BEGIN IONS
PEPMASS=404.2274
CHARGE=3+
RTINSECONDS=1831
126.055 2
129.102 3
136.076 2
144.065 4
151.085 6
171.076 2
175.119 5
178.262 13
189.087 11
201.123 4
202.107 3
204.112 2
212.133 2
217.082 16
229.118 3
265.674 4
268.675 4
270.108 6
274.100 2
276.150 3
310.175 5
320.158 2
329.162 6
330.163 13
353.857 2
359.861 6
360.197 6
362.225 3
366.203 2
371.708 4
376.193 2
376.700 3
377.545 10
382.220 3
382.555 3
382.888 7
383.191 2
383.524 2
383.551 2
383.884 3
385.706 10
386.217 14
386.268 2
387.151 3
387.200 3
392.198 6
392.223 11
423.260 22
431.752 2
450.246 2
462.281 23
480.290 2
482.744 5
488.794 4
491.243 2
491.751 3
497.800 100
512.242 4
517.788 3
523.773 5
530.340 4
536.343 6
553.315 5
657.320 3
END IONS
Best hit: DTAGKTTILYK (99%)
Formula: C54H91N13O18
Theoretical neutral mass: 1209.6605 Da
Matched intensity: 53%
Bonds covered: 5 of 10
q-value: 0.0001
Protein match: ADP-ribosylation factor-like protein 17 (ARL17A, Q8IVW1)
Position in protein: 26-36
Measured neutral mass: 1209.660 Da
Order not shown by the fragments: D1-T2, G4-T7, Y10-K11
Fragment matches: {"310.18": "y2 +YK", "423.26": "y3 +L", "212.13": "y3²⁺", "536.34": "y4 +I", "268.68": "y4²⁺", "462.28": "y8²⁺", "497.80": "y9²⁺ +A", "217.08": "b2 +DT", "129.10": "y1-H2O", "488.79": "y9-H2O²⁺", "270.11": "b3-H2O", "657.32": "b7-H2O", "329.16": "b7-H2O²⁺", "385.71": "b8-H2O²⁺", "523.77": "b10-H2O²⁺", "189.09": "a2", "136.08": "imm. Y"}

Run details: Sample from Homo sapiens. Conditions of this sample: material: brain tumor tissue; clinical group: medulloblastoma; extract: HLA class I immunoprecipitation (W6/32). Undigested sample; no protease applied. MS/MS on Orbitrap Fusion Lumos, fragmentation by CID.